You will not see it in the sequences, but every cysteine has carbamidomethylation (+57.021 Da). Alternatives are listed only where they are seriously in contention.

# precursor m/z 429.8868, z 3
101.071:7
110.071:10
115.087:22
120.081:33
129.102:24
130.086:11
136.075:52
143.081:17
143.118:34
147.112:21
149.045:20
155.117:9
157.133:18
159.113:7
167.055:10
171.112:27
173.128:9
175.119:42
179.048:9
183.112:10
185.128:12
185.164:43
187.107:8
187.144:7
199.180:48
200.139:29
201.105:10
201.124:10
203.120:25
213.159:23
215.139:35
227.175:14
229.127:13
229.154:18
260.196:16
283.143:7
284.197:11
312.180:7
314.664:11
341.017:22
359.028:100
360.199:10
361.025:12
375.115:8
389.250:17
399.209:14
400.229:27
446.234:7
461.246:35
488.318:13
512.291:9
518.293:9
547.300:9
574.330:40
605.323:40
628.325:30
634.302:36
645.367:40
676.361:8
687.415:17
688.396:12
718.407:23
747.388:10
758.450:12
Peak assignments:
imm. Q: 101.071
imm. H: 110.071
imm. Y: 136.075
y1: 175.119
a2: 200.139
y2: 312.180
y3: 399.209
y4: 512.291
Candidate peptides:
1) NLYEQQLSHR, probable
Modified residues: none
Formula: C55H86N18O18
Intensity explained: 13%
Observed mass: 1286.639 Da

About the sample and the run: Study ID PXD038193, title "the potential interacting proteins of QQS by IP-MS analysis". Sample from Arabidopsis thaliana. Anthers at flower stages 12-15 were collected; proteins were immunoprecipitated via the FLAG or GFP tag and analysed by LC-MS/MS on an LTQ instrument. The sample: material: anthers; time: flower stage 12-15; genotype: QQS overexpression (35S:QQS-Flag); extract: anti-FLAG immunoprecipitation. Digestion protease: trypsin. Precursors were fragmented using HCD; instrument: LTQ.